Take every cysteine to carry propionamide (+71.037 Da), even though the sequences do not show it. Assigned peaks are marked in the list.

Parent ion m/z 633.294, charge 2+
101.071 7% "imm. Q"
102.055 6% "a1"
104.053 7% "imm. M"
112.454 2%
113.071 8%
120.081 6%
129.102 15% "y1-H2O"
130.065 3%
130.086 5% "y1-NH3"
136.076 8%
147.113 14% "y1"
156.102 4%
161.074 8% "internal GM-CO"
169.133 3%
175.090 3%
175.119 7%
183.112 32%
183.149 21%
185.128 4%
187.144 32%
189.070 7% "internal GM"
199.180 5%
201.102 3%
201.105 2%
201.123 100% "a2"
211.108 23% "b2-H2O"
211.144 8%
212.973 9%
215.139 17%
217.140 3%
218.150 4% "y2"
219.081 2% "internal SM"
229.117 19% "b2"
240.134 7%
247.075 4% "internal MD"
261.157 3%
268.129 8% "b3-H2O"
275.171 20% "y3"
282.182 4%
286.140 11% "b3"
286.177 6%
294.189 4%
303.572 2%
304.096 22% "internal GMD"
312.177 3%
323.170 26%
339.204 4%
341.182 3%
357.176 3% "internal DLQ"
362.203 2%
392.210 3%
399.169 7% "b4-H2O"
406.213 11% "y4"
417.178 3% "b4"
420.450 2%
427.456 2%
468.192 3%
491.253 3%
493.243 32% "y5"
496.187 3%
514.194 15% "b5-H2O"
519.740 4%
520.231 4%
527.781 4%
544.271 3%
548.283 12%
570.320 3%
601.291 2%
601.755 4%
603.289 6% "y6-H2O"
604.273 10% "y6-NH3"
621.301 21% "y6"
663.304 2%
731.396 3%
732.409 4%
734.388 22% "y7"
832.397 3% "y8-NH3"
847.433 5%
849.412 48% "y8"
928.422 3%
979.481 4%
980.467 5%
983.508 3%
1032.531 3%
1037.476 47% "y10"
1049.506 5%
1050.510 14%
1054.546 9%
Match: EVGMDLQSMGAK (99%)
Molecular formula: C51H88N14O19S2 | Matched intensity: 59% | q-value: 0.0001 | Protein: Hydroxyacid-oxoacid transhydrogenase, mitochondrial (ADHFE1, A6QP15) | Location: 62-73 | Species: Bos taurus | Observed mass: 1264.573 Da

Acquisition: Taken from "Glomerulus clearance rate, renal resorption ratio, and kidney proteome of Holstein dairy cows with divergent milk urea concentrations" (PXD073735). The sample was prepared from Bos taurus. Experimental condition: strain: German Holstein; material: kidney cortex and medulla; medium: total mixed ration, 15% crude protein. The sample was digested using trypsin. Acquisition was done on Q Exactive HF.